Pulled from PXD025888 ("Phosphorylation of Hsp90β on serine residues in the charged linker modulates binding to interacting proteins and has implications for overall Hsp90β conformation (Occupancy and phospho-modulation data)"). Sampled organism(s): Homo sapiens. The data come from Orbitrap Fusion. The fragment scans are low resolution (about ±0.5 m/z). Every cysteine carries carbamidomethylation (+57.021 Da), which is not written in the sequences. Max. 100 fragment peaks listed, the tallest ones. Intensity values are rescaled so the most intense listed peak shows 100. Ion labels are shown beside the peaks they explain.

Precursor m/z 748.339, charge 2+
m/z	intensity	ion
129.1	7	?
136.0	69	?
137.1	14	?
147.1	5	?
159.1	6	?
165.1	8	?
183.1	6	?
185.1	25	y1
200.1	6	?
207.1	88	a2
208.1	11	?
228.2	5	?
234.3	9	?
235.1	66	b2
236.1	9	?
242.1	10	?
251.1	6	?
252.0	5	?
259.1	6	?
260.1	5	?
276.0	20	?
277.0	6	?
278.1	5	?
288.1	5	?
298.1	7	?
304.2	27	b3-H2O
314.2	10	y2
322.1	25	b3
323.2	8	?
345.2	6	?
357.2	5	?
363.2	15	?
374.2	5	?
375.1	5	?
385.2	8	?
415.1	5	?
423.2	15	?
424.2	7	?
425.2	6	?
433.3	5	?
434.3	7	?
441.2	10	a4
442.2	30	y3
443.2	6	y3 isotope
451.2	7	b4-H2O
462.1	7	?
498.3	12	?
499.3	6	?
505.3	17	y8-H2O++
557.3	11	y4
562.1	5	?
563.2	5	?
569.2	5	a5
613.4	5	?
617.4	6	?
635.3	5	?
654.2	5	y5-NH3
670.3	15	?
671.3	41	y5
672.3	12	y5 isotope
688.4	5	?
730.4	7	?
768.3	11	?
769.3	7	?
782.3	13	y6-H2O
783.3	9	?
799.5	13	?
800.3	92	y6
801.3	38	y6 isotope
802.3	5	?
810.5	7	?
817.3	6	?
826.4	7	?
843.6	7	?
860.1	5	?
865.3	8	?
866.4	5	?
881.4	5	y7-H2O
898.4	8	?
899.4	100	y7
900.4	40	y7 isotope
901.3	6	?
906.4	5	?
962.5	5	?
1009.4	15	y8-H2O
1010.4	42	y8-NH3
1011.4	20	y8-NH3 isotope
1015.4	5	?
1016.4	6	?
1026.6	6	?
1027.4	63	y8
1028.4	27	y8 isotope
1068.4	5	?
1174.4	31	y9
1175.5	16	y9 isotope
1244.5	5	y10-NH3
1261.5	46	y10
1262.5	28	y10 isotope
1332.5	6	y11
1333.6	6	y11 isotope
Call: YASFQVENDQER(+10)
Confidence: firm, 99%
Calculated mass: 1494.6615 Da | Matched intensity: 64% | Bond coverage: 11 of 11 | From protein: Protein transport protein Sec24C (SEC24C, P53992) | Position in protein: 723-734 | Precursor neutral mass: 1494.663 Da